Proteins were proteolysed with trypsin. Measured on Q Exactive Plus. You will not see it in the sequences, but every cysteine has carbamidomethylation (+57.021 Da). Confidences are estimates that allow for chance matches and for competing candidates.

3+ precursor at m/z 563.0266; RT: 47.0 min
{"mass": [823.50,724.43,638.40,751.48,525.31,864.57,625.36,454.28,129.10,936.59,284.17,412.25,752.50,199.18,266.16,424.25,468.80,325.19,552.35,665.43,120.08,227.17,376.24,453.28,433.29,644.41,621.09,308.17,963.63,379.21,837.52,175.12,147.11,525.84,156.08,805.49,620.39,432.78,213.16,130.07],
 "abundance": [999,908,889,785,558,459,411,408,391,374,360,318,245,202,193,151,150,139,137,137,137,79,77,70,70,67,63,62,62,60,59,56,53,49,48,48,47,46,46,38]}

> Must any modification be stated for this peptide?
No, there is none to report.

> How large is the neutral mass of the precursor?
The value is 1686.058 Da, the product of (m/z − 1.00728) and 3.

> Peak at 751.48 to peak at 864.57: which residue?
The spacing of 113.09 matches leucine or isoleucine (L/I), whose residue mass is 113.08.

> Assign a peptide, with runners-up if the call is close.
#1 ASLKPGAVVILLAGLHK (very high, 99%)

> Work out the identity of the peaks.
y1-H2O at 129.10 | y1 at 147.11 | internal IL-CO at 199.18 | internal VI at 213.16 | internal IL at 227.17 | y2-H2O at 266.16 | y2 at 284.17 | internal GLH at 308.17 | internal PGAV at 325.19 | y7^2+ at 376.24 | internal AGLH at 379.21 | b9^2+ at 412.25 | internal PGAVV at 424.25 | y8^2+ at 432.78 | y4 at 454.28 | b10^2+ at 468.80 | y5 at 525.31 | b7 at 625.36 | y6 at 638.40 | y13^2+ at 644.41 | b8 at 724.43 | y7 at 751.48 | b9-H2O at 805.49 | b9 at 823.50 | y8 at 864.57 | b10 at 936.59 | y9 at 963.63

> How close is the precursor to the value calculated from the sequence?
m/z (calc) = 563.0258; error = +1.4 ppm.

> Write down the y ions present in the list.
y1, y2, y4, y5, y6, y7, y8, y9 and y13.